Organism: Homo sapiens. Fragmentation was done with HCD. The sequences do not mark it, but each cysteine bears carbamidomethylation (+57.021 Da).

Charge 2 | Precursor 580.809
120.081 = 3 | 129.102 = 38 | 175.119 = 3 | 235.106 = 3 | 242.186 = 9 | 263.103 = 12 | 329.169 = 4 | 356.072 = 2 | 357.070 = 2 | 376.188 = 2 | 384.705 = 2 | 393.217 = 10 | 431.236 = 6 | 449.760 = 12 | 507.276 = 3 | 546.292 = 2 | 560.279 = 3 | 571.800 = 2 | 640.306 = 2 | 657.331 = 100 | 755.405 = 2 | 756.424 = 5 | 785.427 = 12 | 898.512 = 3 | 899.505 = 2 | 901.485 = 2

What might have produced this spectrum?
FDIKPEQQR
Conf.: confident

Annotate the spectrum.
ion	m/z
immonium F	120.081
y1	175.119
a2	235.106
int(IK)	242.186
b2	263.103
y5^2	329.169
b3	376.188
y6-17^2	384.705
y6^2	393.217
y3	431.236
y7^2	449.760
y8^2	507.276
y4	560.279
prec-18^2	571.800
y5-17	640.306
y5	657.331
y6	785.427
y7	898.512

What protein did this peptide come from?
Ribonuclease P protein subunit p29 (POP4, O95707), residues 87 to 95.

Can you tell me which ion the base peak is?
The signal at m/z 657.331 is annotated y5: the last 5 residues (PEQQR), charge 1+.

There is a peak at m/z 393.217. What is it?
The signal at m/z 393.217 is annotated y6^2: the last 6 residues (KPEQQR), charge 2+.

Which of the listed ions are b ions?
b2 and b3.